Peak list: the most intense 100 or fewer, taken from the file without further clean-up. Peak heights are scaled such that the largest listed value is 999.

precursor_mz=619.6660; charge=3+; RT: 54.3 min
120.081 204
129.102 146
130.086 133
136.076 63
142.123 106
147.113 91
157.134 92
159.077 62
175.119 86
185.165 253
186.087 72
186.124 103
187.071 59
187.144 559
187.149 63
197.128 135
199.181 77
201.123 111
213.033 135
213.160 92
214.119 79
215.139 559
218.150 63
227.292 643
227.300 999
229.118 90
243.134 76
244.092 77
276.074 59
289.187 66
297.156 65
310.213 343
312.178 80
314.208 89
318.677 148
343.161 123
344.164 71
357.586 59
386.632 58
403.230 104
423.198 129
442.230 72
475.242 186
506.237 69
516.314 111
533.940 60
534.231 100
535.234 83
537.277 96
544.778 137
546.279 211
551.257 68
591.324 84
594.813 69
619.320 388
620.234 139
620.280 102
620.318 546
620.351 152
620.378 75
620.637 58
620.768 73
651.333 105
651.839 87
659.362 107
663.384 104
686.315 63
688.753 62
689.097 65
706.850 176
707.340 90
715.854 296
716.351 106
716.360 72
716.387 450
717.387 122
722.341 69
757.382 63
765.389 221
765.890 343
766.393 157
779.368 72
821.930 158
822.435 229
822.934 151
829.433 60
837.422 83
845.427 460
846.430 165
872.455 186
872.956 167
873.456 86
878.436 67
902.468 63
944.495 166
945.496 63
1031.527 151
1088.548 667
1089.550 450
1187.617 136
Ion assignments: 175.119 = y1 +R; 312.178 = y2 +H; 475.242 = y3 +Y; 546.279 = y4 +A; 659.362 = y5 +L; 716.387 = y6 +G; 845.427 = y7 +E; 944.495 = y8 +V; 1031.527 = y9 +S; 1088.548 = y10 +G; 544.778 = y10^2; 1187.617 = y11 +V; 651.333 = y12^2 +N; 715.854 = y13^2 +E; 765.389 = y14^2 +V; 821.930 = y15^2 +I; 872.455 = y16^2 +T; 215.139 = b2 +IT; 706.850 = y13-H2O^2; 707.340 = y13-NH3^2; 197.128 = b2-H2O; 310.213 = b3-H2O; 187.144 = a2; 159.077 = internal-EG-CO; 185.165 = internal-IV-CO; 186.124 = internal-NV-CO; 187.071 = internal-EG; 201.123 = internal-VE-CO; 213.160 = internal-IV; 214.119 = internal-NV; 229.118 = internal-VE; 244.092 = internal-EN; 314.208 = internal-TIV; 343.161 = internal-VEN; 442.230 = internal-VENV; 136.076 = immonium Y; 651.839 = y12^2 M+1; 716.351 = y13^2 M+1; 716.360 = y13^2 M+1; 717.387 = y6 M+1; 765.890 = y14^2 M+1; 766.393 = y14^2 M+2; 822.435 = y15^2 M+1; 822.934 = y15^2 M+2; 846.430 = y7 M+1; 872.956 = y16^2 M+1; 873.456 = y16^2 M+2; 945.496 = y8 M+1; 1089.550 = y10 M+1
Suggested sequence: ITIVENVGSVEGLAYHR (confident)
Chemical formula: C82H133N23O26
Monoisotopic mass: 1855.9792 Da
Mass error: -1.6 ppm
Bonds covered: 16 of 16
Protein's organism: Homo sapiens
Order taken from the database: none

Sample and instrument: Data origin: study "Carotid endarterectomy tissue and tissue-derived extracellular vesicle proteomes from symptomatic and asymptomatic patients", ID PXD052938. The sample was obtained from Homo sapiens. Proteolysis: trypsin. Measured on Orbitrap Exploris 480 (HCD).